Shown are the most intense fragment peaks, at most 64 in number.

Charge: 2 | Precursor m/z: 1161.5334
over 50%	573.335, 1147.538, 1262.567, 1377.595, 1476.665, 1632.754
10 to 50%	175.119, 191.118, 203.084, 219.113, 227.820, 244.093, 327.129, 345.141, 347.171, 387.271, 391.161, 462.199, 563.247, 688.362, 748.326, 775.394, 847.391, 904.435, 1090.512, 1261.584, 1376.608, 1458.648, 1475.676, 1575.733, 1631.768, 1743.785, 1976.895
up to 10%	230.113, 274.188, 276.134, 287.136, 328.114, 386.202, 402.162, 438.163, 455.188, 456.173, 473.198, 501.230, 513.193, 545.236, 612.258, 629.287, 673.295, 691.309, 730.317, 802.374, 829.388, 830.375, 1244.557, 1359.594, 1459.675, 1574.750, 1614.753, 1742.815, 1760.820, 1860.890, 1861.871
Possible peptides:
* AFQDTQGVVDNGWESDGELVR, probability 0.99
Modified residues: none
Elemental formula: C99H148N28O37
Monoisotopic mass: 2321.0560 Da
Error: -1.6 ppm
Share of listed intensity explained: 58%
Bonds covered: 18 of 20
Neutral mass: 2321.052 Da
Residues the ladder does not order: A1-F2, G17-E18
Assigned peaks: 175.119 -> y1 | 191.118 -> a2 | 219.113 -> b2 | 230.113 -> internal TQ | 244.093 -> internal QD | 274.188 -> y2 | 276.134 -> internal FQ | 287.136 -> internal TQG | 327.129 -> internal QDT-H2O | 345.141 -> internal QDT | 347.171 -> b3 | 386.202 -> internal TQGV | 387.271 -> y3 | 391.161 -> internal FQD | 402.162 -> internal DTQG | 462.199 -> b4 | 473.198 -> internal QDTQ | 545.236 -> b5-H2O | 563.247 -> b5 | 573.335 -> y5 | 673.295 -> b6-H2O | 688.362 -> y6 | 691.309 -> b6 | 730.317 -> b7-H2O | 748.326 -> b7 | 775.394 -> y7 | 829.388 -> b8-H2O | 830.375 -> b8-NH3 | 847.391 -> b8 | 904.435 -> y8 | 1090.512 -> y9 | 1147.538 -> y10 | 1244.557 -> y11-NH3 | 1261.584 -> y11 | 1376.608 -> y12 | 1458.648 -> y13-NH3 | 1475.676 -> y13 | 1574.750 -> y14 | 1614.753 -> y15-NH3 | 1631.768 -> y15

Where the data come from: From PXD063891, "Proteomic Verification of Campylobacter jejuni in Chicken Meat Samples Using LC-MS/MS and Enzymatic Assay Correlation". Conditions of this sample: material: bacterial colonies isolated from retail chicken meat; medium: selective agar, microaerobic, 37 °C; extract: whole-cell lysate, in-gel trypsin digest. The digest was prepared with trypsin. Instrument of acquisition: Orbitrap Exploris 240.